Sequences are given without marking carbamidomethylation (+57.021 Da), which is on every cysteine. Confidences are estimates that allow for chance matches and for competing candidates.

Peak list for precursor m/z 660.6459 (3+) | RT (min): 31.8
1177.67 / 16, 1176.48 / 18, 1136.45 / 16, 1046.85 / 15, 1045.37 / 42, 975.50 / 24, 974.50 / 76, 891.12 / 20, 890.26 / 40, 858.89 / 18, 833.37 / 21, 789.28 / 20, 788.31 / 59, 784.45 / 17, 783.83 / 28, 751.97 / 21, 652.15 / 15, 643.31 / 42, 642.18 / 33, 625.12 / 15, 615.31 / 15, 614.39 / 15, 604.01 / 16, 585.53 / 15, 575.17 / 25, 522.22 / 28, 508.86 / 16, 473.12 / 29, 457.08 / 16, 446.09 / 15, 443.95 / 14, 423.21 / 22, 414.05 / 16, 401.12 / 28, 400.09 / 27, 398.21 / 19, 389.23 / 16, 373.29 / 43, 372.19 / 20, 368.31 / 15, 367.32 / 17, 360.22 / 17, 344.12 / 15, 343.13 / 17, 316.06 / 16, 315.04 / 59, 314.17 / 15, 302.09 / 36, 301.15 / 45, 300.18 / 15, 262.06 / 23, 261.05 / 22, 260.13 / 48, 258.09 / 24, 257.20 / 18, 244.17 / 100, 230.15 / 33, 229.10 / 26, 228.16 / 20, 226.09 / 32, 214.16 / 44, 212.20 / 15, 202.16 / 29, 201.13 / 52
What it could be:
* TVNVEGGM[+15.9949]MAWEGETKPK	more likely than not
* TVNVEGGMM[+15.9949]AWEGETKPK	less likely
The peaks do not settle the modification site.
Protein match: Putative sulfurtransferase YtwF (ytwF, O32072)
Organism: Bacillus subtilis
Neutral mass: 1978.916 Da
Peak identities for the first candidate:
y2 244.17
y3 372.19
y4 473.12
y7 788.31
y8 974.50
y9 1045.37
y10 1176.48
y14^2+ 783.83
y15^2+ 833.37
y16^2+ 890.26
b2 201.13
b3 315.04
b4 414.05
y2-H2O 226.09
y7 13C 789.28
y8 13C 975.50
y10 13C 1177.67

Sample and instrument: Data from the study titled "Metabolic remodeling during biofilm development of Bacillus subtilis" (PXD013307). Species of origin: Bacillus subtilis subsp. subtilis NCIB 3610 = ATCC 6051 = DSM 10. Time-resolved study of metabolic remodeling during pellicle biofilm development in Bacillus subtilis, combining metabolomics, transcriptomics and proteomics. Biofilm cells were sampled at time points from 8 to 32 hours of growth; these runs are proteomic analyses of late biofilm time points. Sample details: strain: NCIB 3610; material: pellicle biofilm cells; time: 32 h. Digest: trypsin. Fragment ions were generated by HCD. Fragments were measured at unit resolution, so match them within 0.5 m/z.